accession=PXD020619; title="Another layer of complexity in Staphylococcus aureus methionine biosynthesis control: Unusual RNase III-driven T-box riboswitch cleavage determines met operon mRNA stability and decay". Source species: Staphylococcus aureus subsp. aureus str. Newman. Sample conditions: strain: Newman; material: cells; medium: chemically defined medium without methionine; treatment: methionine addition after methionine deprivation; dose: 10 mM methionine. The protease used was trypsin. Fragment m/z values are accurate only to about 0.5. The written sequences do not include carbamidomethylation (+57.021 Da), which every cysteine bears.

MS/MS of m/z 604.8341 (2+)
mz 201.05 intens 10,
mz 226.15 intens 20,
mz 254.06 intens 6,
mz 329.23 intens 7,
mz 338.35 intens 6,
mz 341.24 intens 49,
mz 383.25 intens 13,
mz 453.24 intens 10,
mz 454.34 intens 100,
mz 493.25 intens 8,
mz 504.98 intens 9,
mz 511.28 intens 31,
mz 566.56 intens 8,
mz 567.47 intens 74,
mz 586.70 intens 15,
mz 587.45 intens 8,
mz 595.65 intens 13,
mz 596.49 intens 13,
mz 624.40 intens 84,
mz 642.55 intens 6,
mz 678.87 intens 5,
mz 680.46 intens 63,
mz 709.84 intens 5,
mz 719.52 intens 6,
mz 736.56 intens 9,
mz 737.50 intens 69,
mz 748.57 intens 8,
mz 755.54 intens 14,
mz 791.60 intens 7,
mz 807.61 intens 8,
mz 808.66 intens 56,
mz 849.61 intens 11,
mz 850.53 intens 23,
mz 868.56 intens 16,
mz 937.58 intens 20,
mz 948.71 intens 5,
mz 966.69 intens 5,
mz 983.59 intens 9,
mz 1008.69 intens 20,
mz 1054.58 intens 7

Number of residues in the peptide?
Residue count: 11.

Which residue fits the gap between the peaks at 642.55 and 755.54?
Between the peaks lies a gap of 112.99, matching leucine or isoleucine (L/I), for which the residue mass is 113.08.

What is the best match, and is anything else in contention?
EAAEQLILDAK[Label:13C(6)15N(2)]
How sure: confident

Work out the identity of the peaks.
y2+ 226.15
y3+ 341.24
y4+ 454.34
y5+ 567.47
y6+ 680.46
y7+ 808.66
y8+ 937.58
y9+ 1008.69
y9++ 504.98
b2+ 201.05
b6+ 642.55
b7+ 755.54
b8+ 868.56
b9+ 983.59
b10+ 1054.58
y7-NH3+ 791.60
b3-H2O+ 254.06
b4-H2O+ 383.25
b5-H2O+ 511.28
b6-H2O+ 624.40
b7-H2O+ 737.50
b8-H2O+ 850.53
b9-NH3+ 966.69
precursor-H2O++ 595.65

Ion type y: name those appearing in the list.
y2, y3, y4, y5, y6, y7, y8 and y9.

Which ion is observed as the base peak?
Ion: y4+. m/z: 454.34. Corresponds to the last 4 residues (LDAK), charge 1+.

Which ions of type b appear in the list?
b2, b6, b7, b8, b9 and b10.

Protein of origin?
3-methyl-2-oxobutanoate hydroxymethyltransferase (panB, A6QK86), residues 156 to 166.